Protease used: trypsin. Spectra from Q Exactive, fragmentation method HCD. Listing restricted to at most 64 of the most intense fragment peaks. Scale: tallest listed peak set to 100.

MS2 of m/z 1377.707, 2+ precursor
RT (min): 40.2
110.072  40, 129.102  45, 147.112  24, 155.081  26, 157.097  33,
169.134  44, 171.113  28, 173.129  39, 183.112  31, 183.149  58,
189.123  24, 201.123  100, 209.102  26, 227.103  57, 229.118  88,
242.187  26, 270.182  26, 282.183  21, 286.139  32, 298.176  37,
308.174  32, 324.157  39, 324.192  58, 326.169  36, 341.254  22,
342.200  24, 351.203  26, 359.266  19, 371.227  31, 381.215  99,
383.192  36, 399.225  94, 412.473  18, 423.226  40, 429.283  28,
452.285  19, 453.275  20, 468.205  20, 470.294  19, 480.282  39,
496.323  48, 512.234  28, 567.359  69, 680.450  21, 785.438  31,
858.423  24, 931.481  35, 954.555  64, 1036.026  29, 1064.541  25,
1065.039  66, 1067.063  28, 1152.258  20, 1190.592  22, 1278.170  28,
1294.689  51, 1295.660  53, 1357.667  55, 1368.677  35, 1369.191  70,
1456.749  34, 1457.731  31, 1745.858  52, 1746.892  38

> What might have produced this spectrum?
EVLGVEGPIDAAFVC(cam)QDHHIAHVIK
Posterior probability: 99%

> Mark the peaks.
201.123 = a2, 381.215 = b4-H2O, 399.225 = b4, 229.118 = b2, 1369.191 = precursor-NH3^2+, 567.359 = y5, 954.555 = y8, 324.192 = b3-H2O, 1357.667 = y11, 1295.660 = b24-H2O^2+, 1745.858 = y15, 496.323 = y4, 129.102 = y1-H2O, 110.072 = imm H, 480.282 = b5-H2O, 326.169 = PID internal, 383.192 = VEGP internal, 1368.677 = precursor-H2O^2+, 1456.749 = y12, 157.097 = GV internal, 286.139 = GVE internal, 371.227 = a4, 1036.026 = y18^2+, 171.113 = LG internal, 242.187 = y2-H2O, 270.182 = VLG internal, 155.081 = GP internal, 209.102 = AH internal, 1064.541 = y19^2+, 342.200 = b3, 147.112 = y1, 341.254 = y3-H2O, 680.450 = y6, 359.266 = y3

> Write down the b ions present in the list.
b2, b3 and b4.